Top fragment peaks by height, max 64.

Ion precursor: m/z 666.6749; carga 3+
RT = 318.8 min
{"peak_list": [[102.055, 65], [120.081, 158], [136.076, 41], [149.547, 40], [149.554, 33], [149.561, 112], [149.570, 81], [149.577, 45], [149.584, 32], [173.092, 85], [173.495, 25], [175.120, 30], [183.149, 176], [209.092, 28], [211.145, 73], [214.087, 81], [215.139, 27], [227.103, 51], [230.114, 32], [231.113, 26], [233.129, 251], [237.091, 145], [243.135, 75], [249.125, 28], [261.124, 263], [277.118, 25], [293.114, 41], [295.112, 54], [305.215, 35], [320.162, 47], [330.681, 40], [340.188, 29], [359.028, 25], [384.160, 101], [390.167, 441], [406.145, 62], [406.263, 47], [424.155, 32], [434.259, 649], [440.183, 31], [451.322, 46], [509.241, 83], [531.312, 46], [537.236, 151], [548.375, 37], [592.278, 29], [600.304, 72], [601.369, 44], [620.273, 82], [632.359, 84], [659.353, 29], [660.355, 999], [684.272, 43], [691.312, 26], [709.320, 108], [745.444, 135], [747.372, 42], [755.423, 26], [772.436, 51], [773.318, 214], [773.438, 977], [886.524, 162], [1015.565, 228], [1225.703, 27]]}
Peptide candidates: {"[TMTpro]-EPELLEPIPYEFM[Oxidation]A": "very strong"}
Modifications: a TMTpro tag on the N-terminus and oxidation on M13
Calculated monoisotopic mass: 1997.0028 Da
Cleavages seen: 9 of 13
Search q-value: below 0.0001
Source protein: Large ribosomal subunit protein eL21 (Rpl21, O09167)
Position in protein: 147-160
Protein's organism: Mus musculus
Order not shown by the fragments: P7-I8, P9-E11, M13-A14
Ion assignments:
ion	m/z
Imm-E	102.055
Imm-F	120.081
Imm-Y	136.076
y2-CH4SO	173.092
internal PI-CO	183.149
internal PE-H2O	209.092
internal PI	211.145
internal EL-CO	215.139
internal PE	227.103
internal PY-CO	233.129
y2	237.091
internal EL	243.135
internal EF-CO	249.125
internal PY	261.124
internal EF	277.118
internal YE	293.114
internal FM[Oxidation]	295.112
whole tag	305.215
y3-CH4SO	320.162
internal PEL	340.188
y3	384.160
internal PYE	390.167
internal EFM[Oxidation]-H2O	406.145
a1	406.263
internal EFM[Oxidation]	424.155
b1	434.259
internal YEF	440.183
b2	531.312
internal PYEF	537.236
internal PIPYE	600.304
a3	632.359
b3	660.355
internal PYEFM[Oxidation]	684.272
y6-CH4SO	709.320
a4	745.444
internal PIPYEF	747.372
b4-H2O	755.423
y6	773.318
b4	773.438
b5	886.524
b6	1015.565
b8	1225.703

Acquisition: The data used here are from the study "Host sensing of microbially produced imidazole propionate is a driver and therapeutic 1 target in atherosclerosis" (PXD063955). The sample is from Mus musculus. The peptides come from proteins digested with trypsin. Precursors were fragmented using HCD; instrument: Orbitrap Fusion.